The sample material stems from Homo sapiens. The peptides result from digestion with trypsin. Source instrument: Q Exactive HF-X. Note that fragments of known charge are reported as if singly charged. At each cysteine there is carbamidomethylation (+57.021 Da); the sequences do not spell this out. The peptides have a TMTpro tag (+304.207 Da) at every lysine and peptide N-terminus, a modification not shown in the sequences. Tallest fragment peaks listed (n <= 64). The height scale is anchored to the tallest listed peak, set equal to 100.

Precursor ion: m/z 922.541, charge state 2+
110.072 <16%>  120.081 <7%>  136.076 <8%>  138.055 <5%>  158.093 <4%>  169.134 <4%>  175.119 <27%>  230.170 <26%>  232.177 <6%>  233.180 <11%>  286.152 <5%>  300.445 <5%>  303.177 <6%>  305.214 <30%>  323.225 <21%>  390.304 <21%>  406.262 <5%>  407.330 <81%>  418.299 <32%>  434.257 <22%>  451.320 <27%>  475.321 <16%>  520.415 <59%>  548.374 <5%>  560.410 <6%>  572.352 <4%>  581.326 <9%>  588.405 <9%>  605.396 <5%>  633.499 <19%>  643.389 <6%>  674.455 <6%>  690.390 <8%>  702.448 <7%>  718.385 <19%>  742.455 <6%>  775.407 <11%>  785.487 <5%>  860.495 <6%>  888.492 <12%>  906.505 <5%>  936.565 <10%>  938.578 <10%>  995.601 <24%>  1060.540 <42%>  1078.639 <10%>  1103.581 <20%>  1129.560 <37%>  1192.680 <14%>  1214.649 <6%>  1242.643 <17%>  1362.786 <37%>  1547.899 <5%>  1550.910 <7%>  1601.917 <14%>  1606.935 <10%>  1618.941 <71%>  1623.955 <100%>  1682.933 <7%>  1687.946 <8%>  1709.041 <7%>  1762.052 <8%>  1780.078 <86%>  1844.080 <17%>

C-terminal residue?
Arginine, i.e. R.

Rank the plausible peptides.
IGLNM[Oxidation]GPVVAGVIGAR
Probability correct: 99%

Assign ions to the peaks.
175.119: y1, 303.177: y3, 572.352: y6, 643.389: y7, 742.455: y8, 938.578: y10, 995.601: y11, 418.299: b1, 475.321: b2, 588.405: b3, 702.448: b4, 906.505: b6, 158.093: y1-NH3, 286.152: y3-NH3, 1078.639: y12-CH4SO, 1192.680: y13-CH4SO, 1362.786: y15-CH4SO, 785.487: b5-CH4SO, 888.492: b6-H2O, 390.304: a1, 560.410: a3, 674.455: a4, 1844.080: prec, 305.214: cleaved tag